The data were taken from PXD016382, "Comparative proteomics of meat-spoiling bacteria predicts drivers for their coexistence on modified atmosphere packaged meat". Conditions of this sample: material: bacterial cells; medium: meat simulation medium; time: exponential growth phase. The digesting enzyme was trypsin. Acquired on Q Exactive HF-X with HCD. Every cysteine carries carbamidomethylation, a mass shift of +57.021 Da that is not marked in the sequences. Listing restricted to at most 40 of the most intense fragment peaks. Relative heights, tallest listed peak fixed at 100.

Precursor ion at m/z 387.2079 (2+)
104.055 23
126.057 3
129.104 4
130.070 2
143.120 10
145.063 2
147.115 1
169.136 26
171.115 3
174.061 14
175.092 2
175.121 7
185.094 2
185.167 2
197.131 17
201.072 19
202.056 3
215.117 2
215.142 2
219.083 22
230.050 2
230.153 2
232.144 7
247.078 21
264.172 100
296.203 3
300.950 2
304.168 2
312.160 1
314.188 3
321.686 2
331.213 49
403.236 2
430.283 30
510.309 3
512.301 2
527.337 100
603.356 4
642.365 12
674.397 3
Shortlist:
1) MDPVVGR (prob. 0.99)
Modifications: none | Bond coverage: 6 of 6
Annotation:
  175.121 y(1)
  232.144 y(2)
  331.213 y(3)
  430.283 y(4)
  527.337 y(5)
  264.172 y(5)++
  642.365 y(6)
  321.686 y(6)++
  247.078 b(2)
  215.117 y(2)-NH3
  314.188 y(3)-NH3
  510.309 y(5)-NH3
  219.083 a(2)
  169.136 int PV-CO
  197.131 int PV
  296.203 int PVV
  312.160 int DPV
  104.055 immonium M